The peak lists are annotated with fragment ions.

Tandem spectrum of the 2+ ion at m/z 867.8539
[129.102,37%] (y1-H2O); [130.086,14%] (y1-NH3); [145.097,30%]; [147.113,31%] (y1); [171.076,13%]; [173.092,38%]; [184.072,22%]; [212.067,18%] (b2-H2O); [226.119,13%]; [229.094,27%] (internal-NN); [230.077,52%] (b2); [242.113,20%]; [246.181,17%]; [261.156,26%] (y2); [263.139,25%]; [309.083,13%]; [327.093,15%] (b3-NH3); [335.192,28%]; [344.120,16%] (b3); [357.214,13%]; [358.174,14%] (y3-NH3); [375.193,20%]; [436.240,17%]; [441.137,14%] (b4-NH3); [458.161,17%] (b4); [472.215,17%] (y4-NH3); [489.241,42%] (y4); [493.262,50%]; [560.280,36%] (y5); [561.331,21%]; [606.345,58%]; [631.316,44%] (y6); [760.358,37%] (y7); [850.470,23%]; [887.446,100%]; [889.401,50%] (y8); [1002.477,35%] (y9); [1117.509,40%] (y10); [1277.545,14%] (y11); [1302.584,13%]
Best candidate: NDNNC[Carbamidomethyl]DIEEAANNNK - 99%
Modifications: carbamidomethylation on C5 | Precursor error: +1.2 ppm | Explained intensity: 53% | Bonds covered: 12 of 14 | Neutral mass: 1733.693 Da

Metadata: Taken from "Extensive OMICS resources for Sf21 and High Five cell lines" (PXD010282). The study covers Spodoptera frugiperda and Trichoplusia ni. Sample conditions: strain: Sf21; material: cells; extract: tryptic peptides, high pH reversed-phase prefractionated; method: MaxQuant Andromeda peak list, HCD FTMS. The sample was digested using trypsin. Fragment m/z values are singly charged equivalents where a charge could be assigned, and as recorded otherwise.